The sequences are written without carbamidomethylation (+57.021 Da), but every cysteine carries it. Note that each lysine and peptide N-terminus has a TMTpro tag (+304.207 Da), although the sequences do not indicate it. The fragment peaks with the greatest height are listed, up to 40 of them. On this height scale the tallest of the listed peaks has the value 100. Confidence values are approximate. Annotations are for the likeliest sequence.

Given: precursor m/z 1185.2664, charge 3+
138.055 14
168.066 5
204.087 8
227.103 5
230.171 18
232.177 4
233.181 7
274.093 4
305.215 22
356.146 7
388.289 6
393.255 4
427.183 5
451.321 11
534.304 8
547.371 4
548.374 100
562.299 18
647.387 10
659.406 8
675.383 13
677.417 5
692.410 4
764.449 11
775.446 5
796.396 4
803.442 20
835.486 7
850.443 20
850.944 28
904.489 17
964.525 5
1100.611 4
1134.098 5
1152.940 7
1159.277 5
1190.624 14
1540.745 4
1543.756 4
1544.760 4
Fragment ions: 227.10 -> internal EP, 305.22 -> tag ion, 356.15 -> internal EPE, 427.18 -> internal PEEA, 451.32 -> y1, 534.30 -> a2, 548.37 -> y2, 562.30 -> b2, 647.39 -> a3, 659.41 -> y3-H2O, 675.38 -> b3, 677.42 -> y3, 764.45 -> y4, 775.45 -> a4, 803.44 -> b4, 835.49 -> y5, 850.44 -> b13-H3PO4 2+, 850.94 -> b13-H3PO4 2+ 13C, 904.49 -> b5, 964.53 -> y6, 1100.61 -> b7, 1190.62 -> y8
Ranked matches:
* PCLQTPVTSERGS(+79.97)PIVQEPEEASEPK, probability 80%
* PCLQTPVTS(+79.97)ERGSPIVQEPEEASEPK, probability 10%
* PCLQTPVT(+79.97)SERGSPIVQEPEEASEPK, probability 5%
The doubt is over which residue is modified.
From protein: Ankyrin-2 (Ank2, Q8C8R3); Taxon: Mus musculus

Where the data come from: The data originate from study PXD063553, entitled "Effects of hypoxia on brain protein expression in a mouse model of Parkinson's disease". The sample derives from Mus musculus. Digestion: trypsin. Acquired with HCD fragmentation.